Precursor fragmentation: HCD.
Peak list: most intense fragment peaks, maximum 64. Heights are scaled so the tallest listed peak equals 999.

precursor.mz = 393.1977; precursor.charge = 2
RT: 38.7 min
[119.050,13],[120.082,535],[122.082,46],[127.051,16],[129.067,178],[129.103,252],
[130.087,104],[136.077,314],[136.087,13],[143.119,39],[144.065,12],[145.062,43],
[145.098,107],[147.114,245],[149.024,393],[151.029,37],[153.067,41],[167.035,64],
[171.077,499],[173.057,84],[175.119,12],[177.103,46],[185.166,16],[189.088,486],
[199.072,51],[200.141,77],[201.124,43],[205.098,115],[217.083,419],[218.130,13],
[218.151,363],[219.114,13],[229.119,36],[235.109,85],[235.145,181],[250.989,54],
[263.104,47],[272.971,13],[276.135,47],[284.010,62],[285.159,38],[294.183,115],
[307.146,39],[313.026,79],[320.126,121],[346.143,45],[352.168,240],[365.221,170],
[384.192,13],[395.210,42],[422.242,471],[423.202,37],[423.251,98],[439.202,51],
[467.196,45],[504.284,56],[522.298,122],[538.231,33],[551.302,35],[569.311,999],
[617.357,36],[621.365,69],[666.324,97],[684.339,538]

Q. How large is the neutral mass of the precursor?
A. The value is 784.381 Da, the product of (m/z − 1.00728) and 2.

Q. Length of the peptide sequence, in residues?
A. 7 amino acid residues.

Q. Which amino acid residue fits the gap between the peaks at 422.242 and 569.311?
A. That is a gap of 147.069, so it matches phenylalanine (F) (residue mass 147.068).

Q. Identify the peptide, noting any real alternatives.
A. TDFGFAK
Conf.: secure

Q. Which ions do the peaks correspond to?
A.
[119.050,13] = none,[120.082,535] = imm F,[122.082,46] = none,[127.051,16] = none,[129.067,178] = none,[129.103,252] = y1-H2O+,
[130.087,104] = y1-NH3+,[136.077,314] = none,[136.087,13] = none,[143.119,39] = none,[144.065,12] = none,[145.062,43] = none,
[145.098,107] = none,[147.114,245] = y1+,[149.024,393] = none,[151.029,37] = none,[153.067,41] = none,[167.035,64] = none,
[171.077,499] = none,[173.057,84] = none,[175.119,12] = none,[177.103,46] = int FG-CO,[185.166,16] = none,[189.088,486] = a2+,
[199.072,51] = b2-H2O+,[200.141,77] = y2-H2O+,[201.124,43] = y2-NH3+,[205.098,115] = int FG,[217.083,419] = b2+,[218.130,13] = none,
[218.151,363] = y2+,[219.114,13] = int FA,[229.119,36] = none,[235.109,85] = int DF-CO,[235.145,181] = none,[250.989,54] = none,
[263.104,47] = int DF,[272.971,13] = none,[276.135,47] = int GFA,[284.010,62] = none,[285.159,38] = y5++,[294.183,115] = none,
[307.146,39] = none,[313.026,79] = none,[320.126,121] = int DFG,[346.143,45] = b3-H2O+,[352.168,240] = int FGF,[365.221,170] = y3+,
[384.192,13] = parent-H2O++,[395.210,42] = none,[422.242,471] = y4+,[423.202,37] = int FGFA,[423.251,98] = none,[439.202,51] = none,
[467.196,45] = int DFGF,[504.284,56] = none,[522.298,122] = none,[538.231,33] = none,[551.302,35] = none,[569.311,999] = y5+,
[617.357,36] = none,[621.365,69] = none,[666.324,97] = y6-H2O+,[684.339,538] = y6+

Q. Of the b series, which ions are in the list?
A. b2.

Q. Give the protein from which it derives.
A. cAMP-dependent protein kinase catalytic subunit alpha (PRKACA, P17612), residues 184 to 190; it is shared, with other genes numbering 7.

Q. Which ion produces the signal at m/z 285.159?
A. m/z 285.159 = y5++; the last 5 residues (FGFAK), charge 2+.